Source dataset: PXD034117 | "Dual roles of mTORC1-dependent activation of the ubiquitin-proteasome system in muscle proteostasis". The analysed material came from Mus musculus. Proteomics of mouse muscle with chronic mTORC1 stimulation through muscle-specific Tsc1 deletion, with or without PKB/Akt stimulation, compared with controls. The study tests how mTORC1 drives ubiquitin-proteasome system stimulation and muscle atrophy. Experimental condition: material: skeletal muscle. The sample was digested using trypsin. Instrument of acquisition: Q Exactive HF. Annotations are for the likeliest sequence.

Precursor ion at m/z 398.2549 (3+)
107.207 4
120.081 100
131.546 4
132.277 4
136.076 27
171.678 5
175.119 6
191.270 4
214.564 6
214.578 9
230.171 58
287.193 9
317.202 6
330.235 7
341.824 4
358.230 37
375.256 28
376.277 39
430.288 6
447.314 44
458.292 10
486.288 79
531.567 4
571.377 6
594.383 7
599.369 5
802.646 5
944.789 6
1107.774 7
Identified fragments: 376.277 = y1 +K(tmt), 447.314 = y2 +A, 594.383 = y3 +F, 287.193 = b1 +(tmt)-G, 358.230 = b2 +A, 486.288 = b3 +Q, 599.369 = b4 +L, 430.288 = y2-NH3, 330.235 = a2, 458.292 = a3, 571.377 = a4, 120.081 = imm F, 230.171 = cleaved tag
Peptide candidates: {"(tmt)-GAQLFAK(tmt)": 0.99}
Mods: a TMT 6/10/11-plex tag on the N-terminus and a TMT 6/10/11-plex tag on K7; Formula: C50[13C]8H95N11[15N]2O13; Calculated monoisotopic mass: 1191.7381 Da; Precursor error: +4.0 ppm; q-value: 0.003; From protein: Synaptopodin-2 (Synpo2, Q91YE8); Location: 865-871; Species: Mus musculus; Observed mass: 1191.743 Da